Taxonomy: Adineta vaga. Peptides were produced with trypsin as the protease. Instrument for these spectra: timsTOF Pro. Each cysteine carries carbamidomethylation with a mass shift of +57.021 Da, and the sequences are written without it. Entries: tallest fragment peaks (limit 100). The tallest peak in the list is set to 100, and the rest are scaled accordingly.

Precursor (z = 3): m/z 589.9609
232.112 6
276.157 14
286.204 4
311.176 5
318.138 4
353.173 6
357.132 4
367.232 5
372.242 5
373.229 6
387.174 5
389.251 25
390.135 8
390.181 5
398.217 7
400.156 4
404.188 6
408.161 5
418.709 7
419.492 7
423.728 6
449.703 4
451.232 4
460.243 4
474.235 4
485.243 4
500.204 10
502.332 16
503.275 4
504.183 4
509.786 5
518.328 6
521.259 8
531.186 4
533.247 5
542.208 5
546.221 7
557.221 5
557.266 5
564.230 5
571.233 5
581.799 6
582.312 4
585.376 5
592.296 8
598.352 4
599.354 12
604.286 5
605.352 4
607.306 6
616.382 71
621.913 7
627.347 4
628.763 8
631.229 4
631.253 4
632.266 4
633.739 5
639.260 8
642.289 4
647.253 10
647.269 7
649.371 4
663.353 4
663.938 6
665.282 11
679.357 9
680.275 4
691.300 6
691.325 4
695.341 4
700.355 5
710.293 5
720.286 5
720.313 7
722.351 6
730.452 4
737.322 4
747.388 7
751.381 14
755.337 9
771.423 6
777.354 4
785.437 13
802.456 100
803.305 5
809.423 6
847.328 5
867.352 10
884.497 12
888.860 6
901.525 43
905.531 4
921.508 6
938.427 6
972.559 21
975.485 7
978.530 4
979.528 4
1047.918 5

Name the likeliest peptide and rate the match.
1) FTSAEEMAVWNLLTR, confident

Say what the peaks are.
389.251 y3 | 390.135 int(EEM) | 502.332 y4 | 599.354 y5-NH3 | 616.382 y5 | 647.269 b6-H2O | 665.282 b6 | 751.381 y13-H2O^2+ | 785.437 y6-NH3 | 802.456 y6 | 867.352 b8 | 884.497 y7-NH3 | 901.525 y7 | 972.559 y8